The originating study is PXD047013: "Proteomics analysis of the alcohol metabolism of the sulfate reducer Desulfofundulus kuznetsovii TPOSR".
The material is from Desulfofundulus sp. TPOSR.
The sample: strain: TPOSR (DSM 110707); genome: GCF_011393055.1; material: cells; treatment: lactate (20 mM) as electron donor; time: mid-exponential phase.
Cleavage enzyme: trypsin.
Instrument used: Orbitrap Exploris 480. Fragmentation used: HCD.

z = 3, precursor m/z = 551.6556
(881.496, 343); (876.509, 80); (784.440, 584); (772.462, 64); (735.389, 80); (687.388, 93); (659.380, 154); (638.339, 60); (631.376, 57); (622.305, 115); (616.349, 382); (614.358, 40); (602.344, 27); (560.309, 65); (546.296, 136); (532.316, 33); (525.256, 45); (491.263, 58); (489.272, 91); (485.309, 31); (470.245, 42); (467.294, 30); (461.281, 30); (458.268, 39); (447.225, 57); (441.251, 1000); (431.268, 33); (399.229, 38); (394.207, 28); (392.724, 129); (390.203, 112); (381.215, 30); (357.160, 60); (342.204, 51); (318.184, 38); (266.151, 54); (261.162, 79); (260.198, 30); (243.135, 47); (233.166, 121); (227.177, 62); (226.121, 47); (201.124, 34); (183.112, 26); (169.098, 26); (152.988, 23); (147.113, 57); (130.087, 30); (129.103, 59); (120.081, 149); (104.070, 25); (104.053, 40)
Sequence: FLEVIGLPPAPQMIK - 99%
Error: +4.7 ppm; Backbone bonds with an ion: 10 of 14; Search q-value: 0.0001
Ions assigned:
mz,ion
147.113,y_1
260.198,y_2
616.349,y_5
687.388,y_6
784.440,y_7
392.724,y_7^2
881.496,y_8
441.251,y_8^2
261.162,b_2
390.203,b_3
489.272,b_4
659.380,b_6
772.462,b_7
129.103,y_1-H2O
130.087,y_1-NH3
233.166,a_2
169.098,internal PA
226.121,internal PQ
243.135,internal LE
266.151,internal PPA
342.204,internal LEV
357.160,internal PQM
394.207,internal PAPQ
470.245,internal PQMI
491.263,internal PPAPQ
622.305,internal PPAPQM
638.339,internal PAPQMI
104.053,imm(M)
120.081,imm(F)